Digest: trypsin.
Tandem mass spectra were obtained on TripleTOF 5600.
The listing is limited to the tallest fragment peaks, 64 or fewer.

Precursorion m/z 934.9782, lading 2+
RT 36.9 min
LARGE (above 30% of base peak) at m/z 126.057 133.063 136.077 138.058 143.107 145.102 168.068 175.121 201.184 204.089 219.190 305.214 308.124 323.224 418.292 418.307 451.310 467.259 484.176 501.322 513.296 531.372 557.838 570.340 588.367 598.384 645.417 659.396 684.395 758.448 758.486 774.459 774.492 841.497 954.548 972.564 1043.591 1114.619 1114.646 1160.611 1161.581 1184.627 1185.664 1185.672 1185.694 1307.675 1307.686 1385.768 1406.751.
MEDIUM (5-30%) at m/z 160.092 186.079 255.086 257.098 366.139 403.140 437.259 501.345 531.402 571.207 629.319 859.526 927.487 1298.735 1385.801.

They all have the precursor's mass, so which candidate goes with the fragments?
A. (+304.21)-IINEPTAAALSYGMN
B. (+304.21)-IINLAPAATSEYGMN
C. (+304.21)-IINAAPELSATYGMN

Best fit: A
Matched b and y fragment ions: 11 for A, 5 for B and 5 for C.

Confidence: confident, 99%
Labelled peaks: 133.063: y1, 136.077: Imm-Y, 418.292: b1, 484.176: y4, 531.372: b2, 571.207: y5, 645.417: b3, 774.459: b4, 954.548: b6-H2O, 972.564: b6, 1043.591: b7, 1114.646: b8, 1185.672: b9, 1298.735: b10, 1385.801: b11